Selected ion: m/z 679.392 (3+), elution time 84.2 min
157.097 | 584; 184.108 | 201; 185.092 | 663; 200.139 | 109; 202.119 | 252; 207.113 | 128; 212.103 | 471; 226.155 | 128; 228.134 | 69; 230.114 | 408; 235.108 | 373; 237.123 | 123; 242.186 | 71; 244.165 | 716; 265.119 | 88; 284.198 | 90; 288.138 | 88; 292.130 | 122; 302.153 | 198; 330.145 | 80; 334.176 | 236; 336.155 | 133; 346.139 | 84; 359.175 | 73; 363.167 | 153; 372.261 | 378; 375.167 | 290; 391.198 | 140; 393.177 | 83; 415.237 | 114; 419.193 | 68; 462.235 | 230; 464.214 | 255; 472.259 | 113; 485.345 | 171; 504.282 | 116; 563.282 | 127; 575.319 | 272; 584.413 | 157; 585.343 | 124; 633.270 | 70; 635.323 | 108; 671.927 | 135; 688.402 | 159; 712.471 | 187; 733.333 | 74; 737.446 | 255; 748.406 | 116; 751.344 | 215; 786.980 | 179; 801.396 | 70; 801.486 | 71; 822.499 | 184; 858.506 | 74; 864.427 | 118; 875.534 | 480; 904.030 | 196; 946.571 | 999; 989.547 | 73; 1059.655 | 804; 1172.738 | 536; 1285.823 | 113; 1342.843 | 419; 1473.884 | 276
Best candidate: (+57.02)-ATYAVMGLLIAYQVLKPK
Conf.: medium
Observed mass: 2035.154 Da
Ion assignments: y2 +PK at 244.165; y3 +K at 372.261; y4 +L at 485.345; y5 +V at 584.413; y6 +Q at 712.471; y7 +Y at 875.534; y8 +A at 946.571; y9 +I at 1059.655; y10 +L at 1172.738; y11 +L at 1285.823; y12 +G at 1342.843; y12++ at 671.927; y13 +M at 1473.884; y13++ at 737.446; y14++ +V at 786.980; y15++ +A at 822.499; y16++ +Y at 904.030; b2 +(+57.02)-AT at 230.114; b3 +Y at 393.177; b4 +A at 464.214; b5 +V at 563.282; b7 +MG at 751.344; b8 +L at 864.427; y2-H2O at 226.155; y5-NH3++ at 284.198; y7-NH3 at 858.506; b2-H2O at 212.103; b3-H2O at 375.167; b7-H2O at 733.333; a2 at 202.119; int(QV-CO) at 200.139; int(YA-CO) at 207.113; int(QV) at 228.134; int(YA) at 235.108; int(TY-CO) at 237.123; int(LK) at 242.186; int(TY) at 265.119; int(VMG) at 288.138; int(YQ) at 292.130; int(AVM) at 302.153; int(YAV) at 334.176; int(TYA) at 336.155; int(AVMG) at 359.175; int(AYQ) at 363.167; int(YQV) at 391.198; int(MGLL) at 415.237; int(AYQV) at 462.235; int(YQVL) at 504.282

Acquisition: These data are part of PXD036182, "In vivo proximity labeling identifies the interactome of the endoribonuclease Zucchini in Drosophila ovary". Source organism: Drosophila melanogaster. Sample conditions: material: ovary; genotype: transgenic Zucchini-TurboID; treatment: bait: Zucchini-TurboID; extract: streptavidin-enriched biotinylated peptides. The sample was digested using trypsin. Instrument: Orbitrap Eclipse, HCD.